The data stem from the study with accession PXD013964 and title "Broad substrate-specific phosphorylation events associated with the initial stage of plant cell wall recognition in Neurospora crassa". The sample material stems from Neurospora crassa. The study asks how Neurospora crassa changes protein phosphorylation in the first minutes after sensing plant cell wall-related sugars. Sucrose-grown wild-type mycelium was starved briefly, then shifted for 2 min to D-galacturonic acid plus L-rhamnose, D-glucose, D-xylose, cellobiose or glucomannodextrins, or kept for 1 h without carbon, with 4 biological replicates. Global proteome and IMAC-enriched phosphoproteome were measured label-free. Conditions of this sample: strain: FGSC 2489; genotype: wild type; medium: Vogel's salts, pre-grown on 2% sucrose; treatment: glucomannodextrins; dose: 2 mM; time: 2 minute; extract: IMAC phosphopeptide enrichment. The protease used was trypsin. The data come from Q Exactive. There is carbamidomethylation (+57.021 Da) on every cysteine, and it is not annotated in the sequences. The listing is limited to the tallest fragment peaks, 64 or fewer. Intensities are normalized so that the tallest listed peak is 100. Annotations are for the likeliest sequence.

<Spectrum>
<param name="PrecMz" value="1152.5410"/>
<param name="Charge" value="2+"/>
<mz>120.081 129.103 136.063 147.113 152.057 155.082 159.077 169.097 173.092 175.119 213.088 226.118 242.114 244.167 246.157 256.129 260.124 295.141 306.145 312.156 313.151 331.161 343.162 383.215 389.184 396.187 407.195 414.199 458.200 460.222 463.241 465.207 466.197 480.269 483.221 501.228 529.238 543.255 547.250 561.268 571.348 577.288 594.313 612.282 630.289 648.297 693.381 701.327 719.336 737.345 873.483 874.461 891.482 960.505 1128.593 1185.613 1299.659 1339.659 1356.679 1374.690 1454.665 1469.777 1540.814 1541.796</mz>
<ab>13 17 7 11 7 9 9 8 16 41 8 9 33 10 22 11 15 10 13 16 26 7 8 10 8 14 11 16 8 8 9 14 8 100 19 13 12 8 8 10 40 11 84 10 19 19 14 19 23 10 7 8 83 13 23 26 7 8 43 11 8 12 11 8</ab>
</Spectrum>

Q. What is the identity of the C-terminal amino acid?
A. Arginine (R)

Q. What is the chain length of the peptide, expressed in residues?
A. 23 residues long.

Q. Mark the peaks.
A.
120.081,imm F
155.082,internal GP
159.077,b2
169.097,internal PA
173.092,internal AT
175.119,y1
226.118,internal GPA
242.114,b3-H2O
246.157,y2
260.124,b3
306.145,internal SFA
313.151,b4-H2O
331.161,b4
383.215,y3
407.195,internal ATSF
414.199,b5-H2O
463.241,y4-NH3
480.269,y4
501.228,b6-H2O
577.288,y5-NH3
594.313,y5
648.297,b7-H2O
693.381,y6
719.336,b8-H2O
737.345,b8
874.461,y8-NH3
891.482,y8
960.505,y9-H3PO4
1128.593,y11-H3PO4
1185.613,y12-H3PO4
1299.659,y13-H3PO4
1356.679,y14-H3PO4
1454.665,y14
1469.777,y15-H3PO4
1540.814,y16-H3PO4

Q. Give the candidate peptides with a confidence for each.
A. SATATSFAIGNGPAS[Phospho]PTVNPHAR - 99%

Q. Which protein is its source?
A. Uncharacterized protein (NCU07238, Q7RWA8), residues 61 to 83.

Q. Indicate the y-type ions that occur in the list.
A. y1, y2, y3, y4, y5, y6, y8 and y14.

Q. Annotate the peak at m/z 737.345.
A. That peak, m/z 737.345, is b8: the first 8 residues (SATATSFA), charge 1+.

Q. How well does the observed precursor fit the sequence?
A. That is an error of -0.9 ppm, since the calculated m/z is 1152.5421.